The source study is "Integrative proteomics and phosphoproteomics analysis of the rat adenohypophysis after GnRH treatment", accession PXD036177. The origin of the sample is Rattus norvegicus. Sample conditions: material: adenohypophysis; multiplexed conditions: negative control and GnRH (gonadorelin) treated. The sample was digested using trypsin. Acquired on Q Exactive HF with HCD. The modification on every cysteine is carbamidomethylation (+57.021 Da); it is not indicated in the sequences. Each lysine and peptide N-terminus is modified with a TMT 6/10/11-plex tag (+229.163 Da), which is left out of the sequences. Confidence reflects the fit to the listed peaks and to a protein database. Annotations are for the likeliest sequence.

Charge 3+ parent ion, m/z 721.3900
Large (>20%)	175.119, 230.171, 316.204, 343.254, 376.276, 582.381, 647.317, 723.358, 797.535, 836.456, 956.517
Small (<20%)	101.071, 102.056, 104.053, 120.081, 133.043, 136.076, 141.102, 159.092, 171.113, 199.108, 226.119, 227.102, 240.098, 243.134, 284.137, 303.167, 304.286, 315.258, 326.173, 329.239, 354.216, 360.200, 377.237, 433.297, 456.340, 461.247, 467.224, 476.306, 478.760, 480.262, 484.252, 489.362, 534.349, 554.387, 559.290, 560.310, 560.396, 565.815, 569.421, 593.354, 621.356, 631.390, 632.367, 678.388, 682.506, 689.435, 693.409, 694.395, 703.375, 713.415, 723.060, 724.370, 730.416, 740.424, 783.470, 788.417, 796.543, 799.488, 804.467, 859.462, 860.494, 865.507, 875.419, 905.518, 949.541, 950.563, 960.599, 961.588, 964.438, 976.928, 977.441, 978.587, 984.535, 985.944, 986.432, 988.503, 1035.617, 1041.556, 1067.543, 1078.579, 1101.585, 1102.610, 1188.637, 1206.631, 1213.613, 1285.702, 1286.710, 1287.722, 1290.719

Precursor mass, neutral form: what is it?
By the relation M = (m/z − 1.00728) × 3, M is 2161.148 Da.

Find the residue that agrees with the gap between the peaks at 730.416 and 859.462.
Between the peaks lies a gap of 129.046, matching glutamate (E), for which the residue mass is 129.043.

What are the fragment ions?
175.12 -> y1; 360.20 -> y4; 461.25 -> y5; 560.31 -> y6; 730.42 -> y8; 859.46 -> y9; 956.52 -> y10; 478.76 -> y10^2+; 1213.61 -> y12; 377.24 -> b1; 476.31 -> b2; 723.36 -> b4; 836.46 -> b5; 949.54 -> b6; 1078.58 -> b7; 1206.63 -> b8; 1067.54 -> y11-17; 1188.64 -> b8-18; 1285.70 -> b9-18; 326.17 -> int. PEV; 101.07 -> Q immonium; 102.06 -> E immonium; 120.08 -> F immonium; 133.04 -> C(cam) immonium; 230.17 -> cleaved tag

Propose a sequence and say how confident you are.
FVSCLLEQPEVAVTGAGR
Match probability: 0.99

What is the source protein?
Rab3 GTPase-activating protein catalytic subunit (Fragments) (Rab3gap1, P69735), residues 664 to 681; number of other genes with the same peptide: 1.

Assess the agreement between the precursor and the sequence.
Computed m/z 721.3874, giving +3.6 ppm error.

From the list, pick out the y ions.
y1, y4, y5, y6, y8, y9, y10 and y12.